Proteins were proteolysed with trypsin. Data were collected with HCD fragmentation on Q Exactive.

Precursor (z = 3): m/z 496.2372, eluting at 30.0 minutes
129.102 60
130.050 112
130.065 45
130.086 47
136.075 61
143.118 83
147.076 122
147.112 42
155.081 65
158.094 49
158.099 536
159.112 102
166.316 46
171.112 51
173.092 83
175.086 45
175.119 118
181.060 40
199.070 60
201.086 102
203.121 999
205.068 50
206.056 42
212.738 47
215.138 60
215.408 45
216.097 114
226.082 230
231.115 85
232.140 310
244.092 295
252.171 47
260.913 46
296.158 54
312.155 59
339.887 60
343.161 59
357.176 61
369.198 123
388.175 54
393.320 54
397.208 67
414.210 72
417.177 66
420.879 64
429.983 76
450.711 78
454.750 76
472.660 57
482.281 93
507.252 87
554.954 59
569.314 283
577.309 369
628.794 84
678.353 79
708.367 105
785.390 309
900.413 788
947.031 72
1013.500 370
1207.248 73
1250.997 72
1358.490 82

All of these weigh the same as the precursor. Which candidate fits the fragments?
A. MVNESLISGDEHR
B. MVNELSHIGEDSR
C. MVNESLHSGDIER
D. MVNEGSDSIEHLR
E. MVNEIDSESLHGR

E fits best.

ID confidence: very high
Peak labels:
158.094  y1-NH3
175.119  y1
203.121  a2
216.097  internal NE-CO
226.082  internal NE-H2O
231.115  b2
232.140  y2
244.092  internal NE
343.161  internal VNE
357.176  internal NEI
369.198  y3
450.711  y8++
482.281  y4
507.252  y9++
569.314  y5
628.794  y11++
785.390  y7
900.413  y8
1013.500  y9